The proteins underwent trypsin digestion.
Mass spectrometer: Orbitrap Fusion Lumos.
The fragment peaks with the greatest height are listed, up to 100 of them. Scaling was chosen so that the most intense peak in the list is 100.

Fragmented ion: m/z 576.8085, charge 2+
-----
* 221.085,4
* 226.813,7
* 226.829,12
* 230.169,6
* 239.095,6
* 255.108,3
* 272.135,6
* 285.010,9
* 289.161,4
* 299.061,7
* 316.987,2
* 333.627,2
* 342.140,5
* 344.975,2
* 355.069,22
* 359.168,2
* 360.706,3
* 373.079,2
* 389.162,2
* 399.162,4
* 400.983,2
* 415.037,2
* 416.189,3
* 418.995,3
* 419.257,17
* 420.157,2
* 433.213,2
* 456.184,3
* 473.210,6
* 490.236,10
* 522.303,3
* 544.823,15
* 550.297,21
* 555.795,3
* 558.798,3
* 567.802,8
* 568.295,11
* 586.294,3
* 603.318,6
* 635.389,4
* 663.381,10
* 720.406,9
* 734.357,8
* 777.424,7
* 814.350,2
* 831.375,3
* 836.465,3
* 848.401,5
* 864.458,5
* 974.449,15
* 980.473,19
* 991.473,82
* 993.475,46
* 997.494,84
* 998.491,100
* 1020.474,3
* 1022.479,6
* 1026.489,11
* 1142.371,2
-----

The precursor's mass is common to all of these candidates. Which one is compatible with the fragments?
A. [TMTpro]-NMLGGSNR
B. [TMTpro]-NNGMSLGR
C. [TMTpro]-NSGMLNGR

A

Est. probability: 99%
Fragment assignments: b2 = 550.297 | b1 = 419.257 | precursor-NH3++ = 568.295 | y5 = 490.236 | b3 = 663.381 | b4 = 720.406 | precursor-H2O++ = 567.802 | y7 = 734.357 | b5 = 777.424 | y5-NH3 = 473.210 | y6 = 603.318 | y2-NH3 = 272.135 | b6 = 864.458 | a3 = 635.389 | y2 = 289.161 | a6 = 836.465 | y4-NH3 = 416.189 | y6-NH3 = 586.294 | a2 = 522.303 | y4 = 433.213 | y3-NH3 = 359.168